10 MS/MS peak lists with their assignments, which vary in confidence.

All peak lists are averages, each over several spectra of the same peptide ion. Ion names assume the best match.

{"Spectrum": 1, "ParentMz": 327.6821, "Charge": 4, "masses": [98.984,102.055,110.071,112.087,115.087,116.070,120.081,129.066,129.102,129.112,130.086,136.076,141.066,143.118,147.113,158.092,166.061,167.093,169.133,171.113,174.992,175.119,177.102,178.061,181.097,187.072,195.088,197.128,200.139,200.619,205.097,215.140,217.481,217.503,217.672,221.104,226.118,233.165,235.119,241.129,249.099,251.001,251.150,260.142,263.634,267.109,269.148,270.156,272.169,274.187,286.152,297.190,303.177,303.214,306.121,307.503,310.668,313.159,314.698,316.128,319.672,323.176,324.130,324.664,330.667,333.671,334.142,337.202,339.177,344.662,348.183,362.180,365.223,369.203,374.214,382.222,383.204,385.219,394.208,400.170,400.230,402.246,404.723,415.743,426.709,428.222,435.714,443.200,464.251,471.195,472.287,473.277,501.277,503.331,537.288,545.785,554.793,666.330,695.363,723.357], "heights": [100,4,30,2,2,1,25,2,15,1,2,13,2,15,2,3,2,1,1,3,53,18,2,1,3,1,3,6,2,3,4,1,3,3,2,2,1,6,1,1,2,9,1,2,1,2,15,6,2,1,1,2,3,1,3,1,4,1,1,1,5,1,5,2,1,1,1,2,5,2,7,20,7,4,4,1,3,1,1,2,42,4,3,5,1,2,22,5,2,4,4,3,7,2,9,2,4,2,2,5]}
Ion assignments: 175.119 y1 | 472.287 y4 | 314.698 y5(2+) | 365.223 y6(2+) | 415.743 y7(2+) | 554.793 y9(2+) | 200.139 b2 | 158.092 y1-NH3 | 464.251 y8-H2O(2+) | 545.785 y9-H2O(2+) | 323.176 prec-H2O(4+) | 112.087 imm R-NH3 | 129.112 imm R | 136.076 imm Y
Best match: AKYDTTRPSLR
Chance of being right: 0.90
Lower-ranked matches: none close
PTMs: none
Elemental formula: C56H94N18O18
Taxon: Escherichia coli
Stretches of unproven order: A1-K2, Y3-D4, P8-L10

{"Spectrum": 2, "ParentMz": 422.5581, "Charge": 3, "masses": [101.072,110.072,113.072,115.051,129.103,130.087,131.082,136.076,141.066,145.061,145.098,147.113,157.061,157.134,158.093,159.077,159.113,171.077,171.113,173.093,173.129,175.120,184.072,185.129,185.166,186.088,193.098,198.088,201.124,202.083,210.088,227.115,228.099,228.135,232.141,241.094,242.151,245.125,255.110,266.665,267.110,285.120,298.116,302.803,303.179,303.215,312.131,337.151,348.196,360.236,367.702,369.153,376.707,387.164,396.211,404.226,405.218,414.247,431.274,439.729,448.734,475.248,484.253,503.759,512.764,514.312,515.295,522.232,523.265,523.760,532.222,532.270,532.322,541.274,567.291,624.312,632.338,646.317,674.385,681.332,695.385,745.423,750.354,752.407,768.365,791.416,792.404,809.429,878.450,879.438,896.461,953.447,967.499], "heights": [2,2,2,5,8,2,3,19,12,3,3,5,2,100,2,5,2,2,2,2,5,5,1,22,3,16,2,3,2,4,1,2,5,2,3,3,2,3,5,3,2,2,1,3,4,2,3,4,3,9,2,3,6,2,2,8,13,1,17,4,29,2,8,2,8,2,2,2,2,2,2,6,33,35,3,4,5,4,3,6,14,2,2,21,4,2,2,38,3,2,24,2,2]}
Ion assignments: 147.113 y1 | 303.215 y2 | 360.236 y3 | 431.274 y4 | 532.322 y5 | 266.665 y5(2+) | 695.385 y6 | 348.196 y6(2+) | 752.407 y7 | 376.707 y7(2+) | 809.429 y8 | 405.218 y8(2+) | 896.461 y9 | 448.734 y9(2+) | 967.499 y10 | 484.253 y10(2+) | 512.764 y11(2+) | 541.274 y12(2+) | 185.129 b2 | 242.151 b3 | 129.103 y1-H2O | 130.087 y1-NH3 | 414.247 y4-NH3 | 514.312 y5-H2O | 515.295 y5-NH3 | 367.702 y7-H2O(2+) | 791.416 y8-H2O | 792.404 y8-NH3 | 396.211 y8-H2O(2+) | 878.450 y9-H2O | 879.438 y9-NH3 | 439.729 y9-H2O(2+) | 475.248 y10-H2O(2+) | 503.759 y11-H2O(2+) | 532.270 y12-H2O(2+) | 157.134 a2 | 115.051 internal GG | 131.082 internal AS-CO | 141.066 internal AS-H2O | 145.061 internal SG | 145.098 internal TA-CO | 159.077 internal AS | 171.113 internal LG | 173.093 internal TA | 184.072 internal SGG-H2O | 186.088 internal GGA | 202.083 internal SGG | 228.135 internal LGG | 136.076 imm Y
Best match: ALGGASGGYTAGRK
Chance of being right: 0.99
Lower-ranked matches: none close
PTMs: none
Elemental formula: C53H88N18O18
Stretches of unproven order: A1-L2

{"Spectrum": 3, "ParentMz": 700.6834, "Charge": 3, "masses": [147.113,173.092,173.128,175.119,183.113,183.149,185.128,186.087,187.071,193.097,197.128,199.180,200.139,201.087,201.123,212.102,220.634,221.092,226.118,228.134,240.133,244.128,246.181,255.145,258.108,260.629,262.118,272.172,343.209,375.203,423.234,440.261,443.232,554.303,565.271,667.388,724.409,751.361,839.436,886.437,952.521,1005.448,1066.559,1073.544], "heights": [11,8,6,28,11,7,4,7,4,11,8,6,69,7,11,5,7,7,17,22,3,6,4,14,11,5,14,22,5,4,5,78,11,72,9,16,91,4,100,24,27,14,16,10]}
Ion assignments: 175.119 y1 | 272.172 y2 | 343.209 y3 | 440.261 y4 | 220.634 y4(2+) | 554.303 y5 | 667.388 y6 | 724.409 y7 | 839.436 y8 | 952.521 y9 | 258.108 b3 | 255.145 y2-NH3 | 423.234 y4-NH3 | 173.128 internal SL-CO | 183.113 internal SL-H2O | 186.087 internal GQ | 187.071 internal AD | 200.139 internal IN-CO | 201.123 internal SL | 212.102 internal NP | 228.134 internal IN | 244.128 internal N[Deamidated]K
Best match: AADN[Deamidated]KSLGQFN[Deamidated]LDGINPAPR
Chance of being right: 0.98
Lower-ranked matches: none close
PTMs: deamidation on N4 and deamidation on N11
Elemental formula: C90H142N26O32
Taxon: Escherichia coli
Stretches of unproven order: A1-D3, N4-N11

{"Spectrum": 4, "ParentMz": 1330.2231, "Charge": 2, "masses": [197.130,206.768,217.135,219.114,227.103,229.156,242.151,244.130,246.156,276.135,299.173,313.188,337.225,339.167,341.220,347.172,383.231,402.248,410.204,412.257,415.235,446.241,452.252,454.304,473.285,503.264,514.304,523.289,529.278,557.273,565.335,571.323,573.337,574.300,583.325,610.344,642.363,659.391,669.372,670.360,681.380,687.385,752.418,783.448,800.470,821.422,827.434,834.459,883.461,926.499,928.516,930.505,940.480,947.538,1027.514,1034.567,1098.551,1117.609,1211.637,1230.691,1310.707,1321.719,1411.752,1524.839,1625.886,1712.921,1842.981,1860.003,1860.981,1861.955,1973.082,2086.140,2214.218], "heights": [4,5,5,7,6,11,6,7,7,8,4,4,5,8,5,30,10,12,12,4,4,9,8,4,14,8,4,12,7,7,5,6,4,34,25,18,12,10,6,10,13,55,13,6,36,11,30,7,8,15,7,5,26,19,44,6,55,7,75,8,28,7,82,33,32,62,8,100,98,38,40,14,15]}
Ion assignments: 246.156 y2 | 402.248 y4 | 473.285 y5 | 610.344 y6 | 681.380 y7 | 752.418 y8 | 883.461 y9 | 940.480 y10 | 1027.514 y11 | 1098.551 y12 | 1211.637 y13 | 1310.707 y14 | 1411.752 y15 | 1524.839 y16 | 1625.886 y17 | 1712.921 y18 | 930.505 y19(2+) | 1973.082 y20 | 2086.140 y21 | 2214.218 y23 | 219.114 b2 | 347.172 b3 | 446.241 b4 | 503.264 b5 | 574.300 b6 | 687.385 b7 | 800.470 b8 | 947.538 b9 | 1034.567 b10 | 557.273 b6-NH3 | 669.372 b7-H2O | 670.360 b7-NH3 | 783.448 b8-NH3 | 1117.609 b11-H2O | 1230.691 b12-H2O | 659.391 a7 | 1321.719 prec-NH3(2+) | 242.151 internal GAL | 276.135 internal FQ | 299.173 internal AGVA | 341.220 internal VGAL
Best match: AFQVGALIFSTITVLASGMAAHAGVAR
Chance of being right: 0.99
Lower-ranked matches: none close
PTMs: none
Elemental formula: C120H195N33O33S
Taxon: Escherichia coli
Stretches of unproven order: A1-F2, G24-V25, A26-R27

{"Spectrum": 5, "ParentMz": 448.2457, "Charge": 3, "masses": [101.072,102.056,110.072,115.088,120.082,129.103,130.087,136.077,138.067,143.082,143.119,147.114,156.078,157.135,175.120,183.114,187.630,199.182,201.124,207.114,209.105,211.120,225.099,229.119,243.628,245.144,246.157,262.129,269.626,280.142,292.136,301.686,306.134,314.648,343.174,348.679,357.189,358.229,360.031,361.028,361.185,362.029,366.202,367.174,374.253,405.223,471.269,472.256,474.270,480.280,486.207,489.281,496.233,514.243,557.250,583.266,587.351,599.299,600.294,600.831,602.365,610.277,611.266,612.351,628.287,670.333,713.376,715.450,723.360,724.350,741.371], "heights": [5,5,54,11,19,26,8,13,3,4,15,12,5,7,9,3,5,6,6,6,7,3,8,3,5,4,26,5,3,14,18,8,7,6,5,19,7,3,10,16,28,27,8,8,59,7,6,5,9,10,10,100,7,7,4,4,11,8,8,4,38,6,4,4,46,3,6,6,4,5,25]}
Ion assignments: 147.114 y1 | 374.253 y3 | 187.630 y3(2+) | 489.281 y4 | 245.144 y4(2+) | 602.365 y5 | 301.686 y5(2+) | 715.450 y6 | 358.229 y6(2+) | 600.831 y10(2+) | 143.082 b2 | 280.142 b3 | 367.174 b4 | 514.243 b5 | 628.287 b6 | 314.648 b6(2+) | 741.371 b7 | 129.103 y1-H2O | 130.087 y1-NH3 | 471.269 y4-H2O | 472.256 y4-NH3 | 262.129 b3-H2O | 496.233 b5-H2O | 610.277 b6-H2O | 611.266 b6-NH3 | 306.134 b6-NH3(2+) | 723.360 b7-H2O | 724.350 b7-NH3 | 115.088 a2 | 600.294 a6 | 713.376 a7 | 201.124 internal LD-CO | 209.105 internal AH | 225.099 internal HS | 229.119 internal LD | 343.174 internal DAR | 486.207 internal HSFN | 110.072 imm H | 120.082 imm F
Best match: AAHSFNLLDARK
Chance of being right: 0.99
Lower-ranked matches: none close
PTMs: none
Elemental formula: C59H95N19O17
Taxon: Escherichia coli
Stretches of unproven order: A10-R11

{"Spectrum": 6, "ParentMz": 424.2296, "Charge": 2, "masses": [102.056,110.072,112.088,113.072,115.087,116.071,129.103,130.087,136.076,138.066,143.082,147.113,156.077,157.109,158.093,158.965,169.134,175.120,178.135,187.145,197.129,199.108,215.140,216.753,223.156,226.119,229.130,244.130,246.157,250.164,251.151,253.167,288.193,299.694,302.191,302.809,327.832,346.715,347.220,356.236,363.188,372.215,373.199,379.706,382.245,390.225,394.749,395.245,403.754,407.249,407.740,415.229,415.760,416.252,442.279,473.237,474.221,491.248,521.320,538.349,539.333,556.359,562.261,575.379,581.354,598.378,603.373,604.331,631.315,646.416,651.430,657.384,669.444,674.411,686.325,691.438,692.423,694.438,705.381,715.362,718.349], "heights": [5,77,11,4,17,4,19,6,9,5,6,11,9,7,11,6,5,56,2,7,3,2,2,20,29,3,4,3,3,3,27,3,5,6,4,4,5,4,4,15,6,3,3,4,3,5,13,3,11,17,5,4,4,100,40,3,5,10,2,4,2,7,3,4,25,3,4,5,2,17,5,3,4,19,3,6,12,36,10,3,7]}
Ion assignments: 147.113 y1 | 363.188 y3 | 491.248 y4 | 604.331 y5 | 705.381 y6 | 143.082 b2 | 244.130 b3 | 129.103 y1-H2O | 130.087 y1-NH3 | 473.237 y4-H2O | 474.221 y4-NH3 | 379.706 y7-H2O(2+) | 226.119 b3-H2O | 115.087 a2 | 415.229 prec-H2O(2+)
Best match: AATIQTDK
Chance of being right: 0.90
Lower-ranked matches: none close
PTMs: none
Elemental formula: C35H62N10O14
Stretches of unproven order: T6-D7

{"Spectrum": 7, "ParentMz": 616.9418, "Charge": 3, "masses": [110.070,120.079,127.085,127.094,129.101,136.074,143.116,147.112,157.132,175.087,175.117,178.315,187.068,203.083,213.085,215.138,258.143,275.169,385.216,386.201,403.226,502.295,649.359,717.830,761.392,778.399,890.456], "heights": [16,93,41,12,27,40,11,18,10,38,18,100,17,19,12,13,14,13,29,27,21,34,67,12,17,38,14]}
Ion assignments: 147.112 y1 | 275.169 y2 | 403.226 y3 | 502.295 y4 | 649.359 y5 | 778.399 y6 | 203.083 b2 | 129.101 y1-H2O | 258.143 y2-NH3 | 385.216 y3-H2O | 386.201 y3-NH3 | 175.087 a2 | 213.085 internal PD | 120.079 imm F | 136.074 imm Y
Best match: AMYSSDGPDFEFVQQK
Chance of being right: 0.90
Lower-ranked matches: none close
PTMs: none
Elemental formula: C82H117N19O28S
Taxon: Escherichia coli
Stretches of unproven order: A1-M2, Y3-F10

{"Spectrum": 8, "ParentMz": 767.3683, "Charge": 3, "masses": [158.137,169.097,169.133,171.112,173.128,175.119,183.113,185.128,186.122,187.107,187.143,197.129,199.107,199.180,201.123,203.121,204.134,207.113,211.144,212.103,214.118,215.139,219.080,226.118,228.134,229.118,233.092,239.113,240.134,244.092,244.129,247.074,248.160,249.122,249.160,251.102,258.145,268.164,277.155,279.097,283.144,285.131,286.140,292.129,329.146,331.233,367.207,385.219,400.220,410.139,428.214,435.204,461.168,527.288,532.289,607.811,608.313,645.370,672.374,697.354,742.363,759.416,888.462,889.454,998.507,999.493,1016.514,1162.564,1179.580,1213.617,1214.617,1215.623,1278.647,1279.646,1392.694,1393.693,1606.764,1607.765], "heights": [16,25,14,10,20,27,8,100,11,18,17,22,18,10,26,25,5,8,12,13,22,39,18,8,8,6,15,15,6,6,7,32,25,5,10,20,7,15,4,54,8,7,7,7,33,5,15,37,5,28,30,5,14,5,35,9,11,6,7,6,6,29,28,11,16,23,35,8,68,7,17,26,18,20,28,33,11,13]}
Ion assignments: 248.160 y2 | 385.219 y3 | 532.289 y4 | 645.370 y5 | 759.416 y6 | 888.462 y7 | 1016.514 y8 | 1179.580 y9 | 1278.647 y10 | 1607.765 y13 | 185.128 b2 | 367.207 y3-H2O | 998.507 y8-H2O | 999.493 y8-NH3 | 1162.564 y9-NH3 | 410.139 internal YDM | 461.168 internal DMVD | 249.160 y2 isotope | 889.454 y7 isotope | 1279.646 y10 isotope
Best match: ALYDMVDVN[Deamidated]VYQENIFHTK
Chance of being right: 0.99
Lower-ranked matches: none close
PTMs: deamidation on N9
Elemental formula: C104H154N24O33S
Taxon: Escherichia coli
Stretches of unproven order: A1-L2, Y3-V6, D7-N9, T18-K19

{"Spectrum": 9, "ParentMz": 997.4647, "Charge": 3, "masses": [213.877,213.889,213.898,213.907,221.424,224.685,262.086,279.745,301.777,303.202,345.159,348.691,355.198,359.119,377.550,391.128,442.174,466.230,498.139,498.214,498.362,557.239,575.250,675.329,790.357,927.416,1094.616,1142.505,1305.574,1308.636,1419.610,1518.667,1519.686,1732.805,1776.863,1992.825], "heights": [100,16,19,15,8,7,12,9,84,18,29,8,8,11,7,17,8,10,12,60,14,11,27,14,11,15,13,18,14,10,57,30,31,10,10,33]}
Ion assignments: 303.202 y3 | 675.329 y6 | 790.357 y7 | 927.416 y8 | 1142.505 y10 | 1305.574 y11 | 1419.610 y12 | 1518.667 y13 | 345.159 b3 | 575.250 b5 | 557.239 b5-H2O | 391.128 internal C[Carbamidomethyl]TE | 1519.686 y13 isotope
Best match: ALC[Carbamidomethyl]TELNAQGSIN[Deamidated]VVNYSQHDEQDGVK
Chance of being right: 0.50
Lower-ranked matches: ALC[Carbamidomethyl]TELN[Deamidated]AQGSINVVNYSQHDEQDGVK [0.35]
Taxon: Escherichia coli

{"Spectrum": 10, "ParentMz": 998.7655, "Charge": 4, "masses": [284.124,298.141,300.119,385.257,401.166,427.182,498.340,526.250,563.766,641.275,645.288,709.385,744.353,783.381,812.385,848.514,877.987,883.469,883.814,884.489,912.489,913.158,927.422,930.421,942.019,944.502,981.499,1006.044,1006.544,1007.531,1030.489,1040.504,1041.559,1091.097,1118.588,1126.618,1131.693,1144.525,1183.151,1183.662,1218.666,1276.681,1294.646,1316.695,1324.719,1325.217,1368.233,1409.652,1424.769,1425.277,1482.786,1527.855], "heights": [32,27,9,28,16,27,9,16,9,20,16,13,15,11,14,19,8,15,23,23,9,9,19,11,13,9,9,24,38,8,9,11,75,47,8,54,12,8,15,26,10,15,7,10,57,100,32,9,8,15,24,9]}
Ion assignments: 385.257 y3 | 498.340 y4 | 848.514 y7 | 1131.693 y10 | 1006.044 y17(2+) | 1041.559 y18(2+) | 1091.097 y19(2+) | 1126.618 y20(2+) | 1183.151 y21(2+) | 1218.666 y22(2+) | 1324.719 y24(2+) | 883.469 y24(3+) | 1368.233 y25(2+) | 912.489 y25(3+) | 1424.769 y26(2+) | 645.288 b6 | 744.353 b7 | 930.421 b9 | 1144.525 b11 | 284.124 internal PDA | 298.141 internal PEA | 300.119 internal SPD | 401.166 internal DAVD | 427.182 internal PEAE | 526.250 internal PEAEV | 641.275 internal PEAEVD | 883.814 y24(3+) isotope | 1006.544 y17(2+) isotope | 1183.662 y21(2+) isotope | 1325.217 y24(2+) isotope | 1425.277 y26(2+) isotope
Best match: AFPEAEVDAVDISPDALAVAEQNIEEHGLIHNVIPIR
Chance of being right: 0.90
Lower-ranked matches: none close
PTMs: none
Elemental formula: C177H279N47O58
Stretches of unproven order: A1-E6, D8-A9, V10-D11, P14-D15, E21-H27, G28-I30, H31-V33, P35-R37

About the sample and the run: The specimen is from Escherichia coli. The experiment used HCD for fragmentation.